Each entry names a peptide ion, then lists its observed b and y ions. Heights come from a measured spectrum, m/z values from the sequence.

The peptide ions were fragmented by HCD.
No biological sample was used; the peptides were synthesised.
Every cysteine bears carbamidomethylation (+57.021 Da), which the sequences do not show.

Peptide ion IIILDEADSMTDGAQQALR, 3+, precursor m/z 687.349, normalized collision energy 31
175.119 : 8306 (y1), 227.175 : 10000 (b2), 288.203 : 5659 (y2),
308.182 : 1398 (y5++), 340.259 : 3464 (b3), 343.701 : 600 (y6++),
359.240 : 2812 (y3), 453.344 : 201 (b4), 480.249 : 1855 (y9++),
487.299 : 2103 (y4), 568.370 : 449 (b5), 615.357 : 2837 (y5),
682.317 : 52 (y13++), 686.394 : 1492 (y6), 697.413 : 454 (b6),
743.416 : 3162 (y7), 858.443 : 5200 (y8), 883.477 : 687 (b8),
959.490 : 4492 (y9), 1090.531 : 251 (y10), 1177.563 : 65 (y11),
1202.597 : 159 (b11), 1292.590 : 318 (y12), 1317.624 : 323 (b12),
1363.627 : 102 (y13), 1607.697 : 377 (y15)

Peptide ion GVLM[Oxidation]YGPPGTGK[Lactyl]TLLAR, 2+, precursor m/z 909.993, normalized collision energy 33
157.097 : 358 (b2), 175.119 : 770 (y1), 246.156 : 550 (y2),
270.181 : 2266 (b3), 359.240 : 475 (y3), 417.217 : 1129 (b4),
472.324 : 287 (y4), 543.319 : 914 (y10++), 573.372 : 469 (y5),
580.280 : 175 (b5), 591.846 : 5918 (y11++), 620.356 : 372 (y12++),
637.301 : 260 (b6), 701.888 : 83 (y13++), 734.354 : 49 (b7),
773.488 : 202 (y6), 775.406 : 80 (y14++), 830.509 : 1189 (y7),
831.948 : 31 (y15++), 881.482 : 51 (y16++), 931.557 : 512 (y8),
988.579 : 1067 (y9), 989.476 : 41 (b10), 1085.631 : 3457 (y10),
1182.684 : 10000 (y11), 1239.706 : 9521 (y12), 1402.769 : 5044 (y13),
1549.804 : 287 (y14)

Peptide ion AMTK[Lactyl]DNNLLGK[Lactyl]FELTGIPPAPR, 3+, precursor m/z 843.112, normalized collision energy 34
175.119 : 569 (y1), 203.085 : 301 (b2), 220.634 : 248 (y4++),
269.161 : 1851 (y5++), 272.172 : 981 (y2), 304.133 : 93 (b3),
343.209 : 159 (y3), 440.262 : 1617 (y4), 504.249 : 159 (b4),
537.314 : 10000 (y5), 619.276 : 173 (b5), 650.398 : 707 (y6),
665.837 : 229 (b11++), 707.420 : 3232 (y7), 733.319 : 170 (b6),
808.468 : 2761 (y8), 847.361 : 385 (b7), 921.552 : 1589 (y9),
960.445 : 1035 (b8), 1050.594 : 1237 (y10), 1073.530 : 591 (b9),
1130.551 : 482 (b10), 1197.663 : 1020 (y11), 1330.667 : 516 (b11),
1454.800 : 363 (y13)

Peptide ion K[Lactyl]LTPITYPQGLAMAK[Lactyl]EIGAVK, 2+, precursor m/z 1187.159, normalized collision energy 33
147.113 : 1052 (y1), 246.181 : 270 (y2), 314.207 : 3271 (b2),
317.218 : 257 (y3), 374.240 : 1172 (y4), 415.255 : 5898 (b3),
487.324 : 751 (y5), 512.308 : 362 (b4), 616.366 : 1082 (y6),
625.392 : 363 (b5), 742.911 : 1265 (y14++), 816.483 : 1172 (y7),
824.442 : 262 (y15++), 887.520 : 1329 (y8), 889.503 : 234 (b7),
980.035 : 316 (y18++), 1018.560 : 1401 (y9), 1089.597 : 1705 (y10),
1202.681 : 609 (y11), 1259.703 : 1758 (y12), 1387.761 : 421 (y13),
1484.814 : 10000 (y14), 1647.877 : 1184 (y15), 1748.925 : 1361 (y16),
1862.009 : 192 (y17), 1959.062 : 962 (y18)

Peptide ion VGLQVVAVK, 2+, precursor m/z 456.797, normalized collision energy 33
147.113 : 3716 (y1), 157.097 : 2832 (b2), 208.647 : 94 (y4++),
246.181 : 2632 (y2), 270.181 : 3630 (b3), 317.218 : 5381 (y3),
322.211 : 235 (y6++), 378.753 : 348 (y7++), 398.240 : 6006 (b4),
416.287 : 5005 (y4), 497.308 : 2666 (b5), 515.355 : 6260 (y5),
596.377 : 129 (b6), 643.414 : 6245 (y6), 667.414 : 963 (b7),
756.498 : 2095 (y7), 813.519 : 10000 (y8)

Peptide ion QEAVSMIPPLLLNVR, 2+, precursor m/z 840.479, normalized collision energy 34
175.119 : 1643 (y1), 258.108 : 1133 (b2), 329.146 : 1212 (b3),
428.214 : 281 (b4), 461.298 : 562 (y8++), 614.398 : 180 (y5),
646.286 : 240 (b6), 824.535 : 394 (y7), 921.588 : 10000 (y8),
1034.672 : 1591 (y9), 1165.713 : 673 (y10), 1252.745 : 3093 (y11),
1351.813 : 668 (y12), 1422.850 : 595 (y13)

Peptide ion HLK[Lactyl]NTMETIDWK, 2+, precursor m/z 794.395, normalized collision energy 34
147.113 : 4390 (y1), 251.150 : 7524 (b2), 333.192 : 10000 (y2),
448.219 : 2915 (y3), 451.266 : 2040 (b3), 514.247 : 1085 (b8++),
565.309 : 766 (b4), 662.351 : 1686 (y5), 666.357 : 1367 (b5),
791.393 : 1201 (y6), 797.397 : 1080 (b6), 926.440 : 3032 (b7),
1023.482 : 743 (y8), 1027.488 : 1240 (b8), 1137.525 : 1993 (y9),
1255.599 : 4927 (b10), 1337.641 : 2783 (y10), 1450.725 : 1106 (y11)

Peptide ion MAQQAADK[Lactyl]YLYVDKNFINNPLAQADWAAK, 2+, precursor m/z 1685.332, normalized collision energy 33
147.113 : 2559 (y1), 218.150 : 3203 (y2), 289.187 : 3970 (y3),
475.266 : 6465 (y4), 590.293 : 2910 (y5), 661.330 : 5957 (y6),
789.389 : 4272 (y7), 860.426 : 4807 (y8), 1070.563 : 10000 (y10),
1184.606 : 2812 (y11), 1298.649 : 4014 (y12), 1411.733 : 1638 (y13),
1558.801 : 1418 (y14)